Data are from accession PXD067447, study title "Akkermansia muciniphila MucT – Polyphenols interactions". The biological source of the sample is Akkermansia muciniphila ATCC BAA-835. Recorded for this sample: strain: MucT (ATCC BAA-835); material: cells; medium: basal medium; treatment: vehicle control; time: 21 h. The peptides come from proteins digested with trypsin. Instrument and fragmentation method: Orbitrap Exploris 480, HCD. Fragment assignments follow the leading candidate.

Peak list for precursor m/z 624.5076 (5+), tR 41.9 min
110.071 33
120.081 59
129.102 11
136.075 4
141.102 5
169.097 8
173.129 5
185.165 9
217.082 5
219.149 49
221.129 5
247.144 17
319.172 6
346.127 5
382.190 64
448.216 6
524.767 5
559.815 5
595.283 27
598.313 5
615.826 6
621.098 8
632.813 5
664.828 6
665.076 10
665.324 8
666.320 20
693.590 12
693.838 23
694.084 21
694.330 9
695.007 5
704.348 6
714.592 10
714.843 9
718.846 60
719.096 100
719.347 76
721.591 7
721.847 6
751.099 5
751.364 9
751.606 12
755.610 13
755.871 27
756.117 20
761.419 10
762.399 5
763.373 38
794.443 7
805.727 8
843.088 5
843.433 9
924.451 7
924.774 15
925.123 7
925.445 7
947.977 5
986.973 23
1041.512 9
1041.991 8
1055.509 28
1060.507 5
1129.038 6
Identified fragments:
319.172: y3 +GSR
448.216: y4 +E
595.283: y5 +F
666.320: y6 +A
763.373: y7 +P
382.190: y7++
843.088: y22+++
924.451: y24+++ +DE
247.144: b2 +VF
751.364: b13-NH3++
219.149: a2
621.098: parent-NH3^5
346.127: int TDE
110.071: H immonium
120.081: F immonium
Proposed sequence: VFTDELEDLARTQIRDVCNHPAFEGSR (prob. 90%)
PTMs: none
Monoisotopic mass: 3117.4938 Da
Precursor mass error: +2.5 ppm
Share of listed intensity explained: 34%
Cleavages seen: 8 of 26
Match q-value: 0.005
Species: Akkermansia muciniphila
Precursor neutral mass: 3117.502 Da
Order taken from the database: V1-F2, D4-E5, L6-H20, G25-R27